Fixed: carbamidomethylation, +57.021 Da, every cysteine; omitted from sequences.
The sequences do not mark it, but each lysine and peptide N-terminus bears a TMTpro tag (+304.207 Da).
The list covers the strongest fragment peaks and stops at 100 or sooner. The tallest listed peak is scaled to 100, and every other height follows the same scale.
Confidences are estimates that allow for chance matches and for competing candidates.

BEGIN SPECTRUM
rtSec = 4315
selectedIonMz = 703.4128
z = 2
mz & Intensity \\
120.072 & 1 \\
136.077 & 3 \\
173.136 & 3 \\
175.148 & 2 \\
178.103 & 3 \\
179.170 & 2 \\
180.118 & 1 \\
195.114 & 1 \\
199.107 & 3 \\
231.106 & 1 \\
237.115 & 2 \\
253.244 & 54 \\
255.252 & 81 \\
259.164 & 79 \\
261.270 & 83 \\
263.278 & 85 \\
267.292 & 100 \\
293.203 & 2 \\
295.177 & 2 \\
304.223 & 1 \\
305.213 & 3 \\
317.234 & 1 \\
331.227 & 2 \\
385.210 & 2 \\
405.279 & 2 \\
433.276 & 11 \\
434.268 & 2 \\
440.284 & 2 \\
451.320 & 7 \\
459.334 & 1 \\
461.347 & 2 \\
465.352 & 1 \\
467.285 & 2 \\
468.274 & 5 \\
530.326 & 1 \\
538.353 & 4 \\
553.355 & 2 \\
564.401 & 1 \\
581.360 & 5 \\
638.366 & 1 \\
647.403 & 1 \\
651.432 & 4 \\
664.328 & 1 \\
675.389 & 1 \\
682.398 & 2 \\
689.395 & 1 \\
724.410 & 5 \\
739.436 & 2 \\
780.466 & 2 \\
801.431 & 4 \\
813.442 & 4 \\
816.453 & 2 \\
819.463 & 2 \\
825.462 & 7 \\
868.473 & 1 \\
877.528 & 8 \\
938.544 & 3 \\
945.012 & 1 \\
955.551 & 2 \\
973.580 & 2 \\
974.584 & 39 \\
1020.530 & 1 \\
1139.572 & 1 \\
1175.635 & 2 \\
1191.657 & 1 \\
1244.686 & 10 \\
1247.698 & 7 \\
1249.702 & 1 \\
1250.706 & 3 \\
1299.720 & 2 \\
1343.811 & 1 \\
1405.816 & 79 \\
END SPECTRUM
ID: YITGESK
Confidence in the match: 70%
Precursor neutral mass: 1404.811 Da
Labelled peaks:
m/z 1405.82: parent
m/z 825.46: y5
m/z 451.32: y1
m/z 581.36: b2
m/z 724.41: y4
m/z 468.27: b1
m/z 538.35: y2
m/z 136.08: imm. Y
m/z 938.54: y6
m/z 305.21: cleaved tag
m/z 739.44: b4
m/z 440.28: a1
m/z 682.40: b3
m/z 868.47: b5

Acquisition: Derived from Cricetulus griseus. The sample: run type: fraction series; strain: CHO-K1 GS; material: cells; extract: tryptic peptides, high pH reversed-phase fraction; fraction: fraction 3. The peptides come from proteins digested with trypsin. Instrument: timsTOF Pro.